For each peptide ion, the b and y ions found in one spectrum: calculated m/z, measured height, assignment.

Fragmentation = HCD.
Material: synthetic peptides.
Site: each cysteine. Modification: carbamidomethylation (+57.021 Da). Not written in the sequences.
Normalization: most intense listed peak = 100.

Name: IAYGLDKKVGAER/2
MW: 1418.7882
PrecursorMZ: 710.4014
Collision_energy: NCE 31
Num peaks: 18
175.119 30 y1
185.128 13 b2
405.213 13 b4
432.220 17 y4
451.756 4 y8^2
508.298 9 y9^2
531.289 22 y5
536.809 35 y10^2
618.341 100 y11^2
633.324 9 b6
653.859 65 y12^2
659.383 26 y6
889.514 4 b8
902.505 35 y8
988.583 4 b9
1015.589 9 y9
1072.611 26 y10
1235.674 13 y11

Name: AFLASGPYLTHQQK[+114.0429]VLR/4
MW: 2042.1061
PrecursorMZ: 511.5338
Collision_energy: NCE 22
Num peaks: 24
175.119 2 y1
219.113 51 b2
288.203 2 y2
332.197 17 b3
387.271 3 y3
403.234 4 b4
412.911 3 y9^3
490.266 2 b5
499.616 36 y11^3
518.623 34 y12^3
547.287 5 b6
547.634 37 y13^3
562.320 27 y8^2
571.313 49 y14^3
609.008 60 y15^3
618.862 28 y9^2
644.340 7 b7
658.030 3 y16^3
700.394 23 y10^2
748.920 24 y11^2
777.431 38 y12^2
807.404 5 b8
820.947 100 y13^2
856.466 28 y14^2

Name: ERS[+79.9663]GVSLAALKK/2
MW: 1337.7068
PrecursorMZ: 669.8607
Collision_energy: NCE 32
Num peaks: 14
147.113 55 y1
275.208 100 y2
286.151 24 b2
388.292 23 y3
459.329 22 y4
530.366 18 y5
596.808 19 b11^2
605.339 32 y11^2
609.239 15 b5
730.482 25 y7
880.392 28 b8
886.572 26 y9
951.430 68 b9
1064.514 65 b10